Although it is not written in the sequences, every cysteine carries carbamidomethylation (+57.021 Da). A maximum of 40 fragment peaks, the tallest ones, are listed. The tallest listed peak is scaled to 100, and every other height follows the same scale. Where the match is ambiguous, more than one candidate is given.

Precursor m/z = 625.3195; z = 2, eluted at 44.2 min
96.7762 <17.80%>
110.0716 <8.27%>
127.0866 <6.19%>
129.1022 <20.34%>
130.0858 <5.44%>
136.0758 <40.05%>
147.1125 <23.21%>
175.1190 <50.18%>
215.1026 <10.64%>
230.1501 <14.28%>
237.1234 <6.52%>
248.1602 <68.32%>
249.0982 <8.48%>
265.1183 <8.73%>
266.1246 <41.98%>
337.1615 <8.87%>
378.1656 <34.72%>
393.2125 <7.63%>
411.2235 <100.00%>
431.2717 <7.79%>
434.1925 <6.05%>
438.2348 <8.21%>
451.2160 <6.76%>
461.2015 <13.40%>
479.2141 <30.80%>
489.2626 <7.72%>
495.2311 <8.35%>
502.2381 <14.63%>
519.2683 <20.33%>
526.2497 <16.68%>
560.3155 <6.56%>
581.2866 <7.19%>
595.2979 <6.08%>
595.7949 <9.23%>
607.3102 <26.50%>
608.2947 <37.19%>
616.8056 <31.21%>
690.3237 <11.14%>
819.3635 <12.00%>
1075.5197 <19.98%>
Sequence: not identified

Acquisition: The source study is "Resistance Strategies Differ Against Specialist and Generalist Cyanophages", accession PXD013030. Sample details: organism: Synechococcus; treatment: cyanophage infection. Proteolysis was carried out with trypsin. The measurements used Q Exactive as the mass spectrometer and HCD for fragmentation.